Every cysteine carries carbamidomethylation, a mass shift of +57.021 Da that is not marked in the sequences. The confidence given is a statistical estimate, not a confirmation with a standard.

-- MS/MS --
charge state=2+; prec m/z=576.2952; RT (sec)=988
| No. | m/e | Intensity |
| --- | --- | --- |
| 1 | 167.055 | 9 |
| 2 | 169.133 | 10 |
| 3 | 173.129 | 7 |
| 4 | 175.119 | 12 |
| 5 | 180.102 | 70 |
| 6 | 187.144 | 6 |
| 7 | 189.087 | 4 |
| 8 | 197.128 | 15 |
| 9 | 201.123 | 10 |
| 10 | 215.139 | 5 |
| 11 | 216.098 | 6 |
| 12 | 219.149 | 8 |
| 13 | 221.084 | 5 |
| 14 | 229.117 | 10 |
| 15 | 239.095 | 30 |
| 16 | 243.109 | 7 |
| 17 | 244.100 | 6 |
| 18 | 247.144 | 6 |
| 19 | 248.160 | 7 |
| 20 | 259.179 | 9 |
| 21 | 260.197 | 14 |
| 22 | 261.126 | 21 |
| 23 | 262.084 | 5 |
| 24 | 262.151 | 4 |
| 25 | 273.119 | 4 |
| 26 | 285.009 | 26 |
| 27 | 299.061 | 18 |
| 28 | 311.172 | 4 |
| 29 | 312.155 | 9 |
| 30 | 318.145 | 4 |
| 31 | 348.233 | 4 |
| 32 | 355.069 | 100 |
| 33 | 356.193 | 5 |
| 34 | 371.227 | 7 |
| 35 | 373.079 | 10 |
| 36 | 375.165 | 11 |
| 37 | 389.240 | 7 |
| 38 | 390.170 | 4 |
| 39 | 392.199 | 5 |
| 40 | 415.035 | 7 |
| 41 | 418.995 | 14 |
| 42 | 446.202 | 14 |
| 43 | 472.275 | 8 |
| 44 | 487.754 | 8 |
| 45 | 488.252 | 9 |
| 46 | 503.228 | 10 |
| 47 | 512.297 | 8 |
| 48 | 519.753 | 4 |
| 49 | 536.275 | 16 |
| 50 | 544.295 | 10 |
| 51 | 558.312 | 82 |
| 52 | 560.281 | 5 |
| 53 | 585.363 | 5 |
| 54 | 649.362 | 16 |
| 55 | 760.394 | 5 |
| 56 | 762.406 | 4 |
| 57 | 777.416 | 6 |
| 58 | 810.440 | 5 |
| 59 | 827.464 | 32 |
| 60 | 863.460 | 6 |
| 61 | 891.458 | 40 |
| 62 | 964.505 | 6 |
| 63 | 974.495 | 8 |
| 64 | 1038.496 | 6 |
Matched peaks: 260.20 (y2); 389.24 (y3); 536.28 (y4); 649.36 (y5); 777.42 (y6); 891.46 (y7); 1038.50 (y8); 519.75 (y8²⁺); 261.13 (b2); 375.17 (b3); 503.23 (b4); 371.23 (y3-H2O); 472.28 (y4-CH4SO); 585.36 (y5-CH4SO); 760.39 (y6-NH3); 827.46 (y7-CH4SO); 974.50 (y8-CH4SO); 487.75 (y8-CH4SO²⁺); 197.13 (b2-CH4SO); 311.17 (b3-CH4SO); 544.30 (precursor-CH4SO²⁺); 488.25 (y8-CH4SO²⁺ M+1)
Putative IDs:
1. LM(ox)NQIM(ox)ELK	0.99
Elemental formula: C48H86N12O16S2 | Calculated mass: 1150.5726 Da | Share of listed intensity explained: 31% | Cleavages seen: 7 of 8 | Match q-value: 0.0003 | Measured neutral mass: 1150.576 Da | Residues whose order the peaks leave open: L8-K9

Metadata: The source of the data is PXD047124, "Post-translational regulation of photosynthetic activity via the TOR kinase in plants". Source organism: Nicotiana benthamiana. Recorded for this sample: material: leaf; treatment: biotin labelling; extract: streptavidin enrichment of biotinylated proteins. The proteins were cleaved with trypsin. How were the spectra acquired? On Q Exactive, using HCD.